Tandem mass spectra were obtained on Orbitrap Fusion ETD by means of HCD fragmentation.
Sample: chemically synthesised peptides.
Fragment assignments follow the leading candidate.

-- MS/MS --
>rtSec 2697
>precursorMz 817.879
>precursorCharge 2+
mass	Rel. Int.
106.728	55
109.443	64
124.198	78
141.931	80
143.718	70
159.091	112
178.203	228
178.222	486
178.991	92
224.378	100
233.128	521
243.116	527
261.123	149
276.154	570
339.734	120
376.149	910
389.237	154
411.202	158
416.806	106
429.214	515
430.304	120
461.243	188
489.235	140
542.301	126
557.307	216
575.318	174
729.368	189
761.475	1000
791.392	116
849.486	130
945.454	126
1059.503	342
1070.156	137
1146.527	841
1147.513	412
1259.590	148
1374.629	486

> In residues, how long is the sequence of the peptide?
The peptide has 13 residues.

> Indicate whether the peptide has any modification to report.
The answer is no.

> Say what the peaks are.
729.368 → y5
945.454 → y7
1059.503 → y8
1146.527 → y9
1259.590 → y10
1374.629 → y11
261.123 → b2
376.149 → b3
489.235 → b4
243.116 → b2-H2O
233.128 → a2
461.243 → a4

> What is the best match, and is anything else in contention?
PYDISNTDYFFPR
How sure: 99%

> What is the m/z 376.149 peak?
m/z 376.149 is b3: the first 3 residues (PYD), charge 1+.

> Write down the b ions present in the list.
b2, b3 and b4.

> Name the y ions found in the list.
y5, y7, y8, y9, y10 and y11.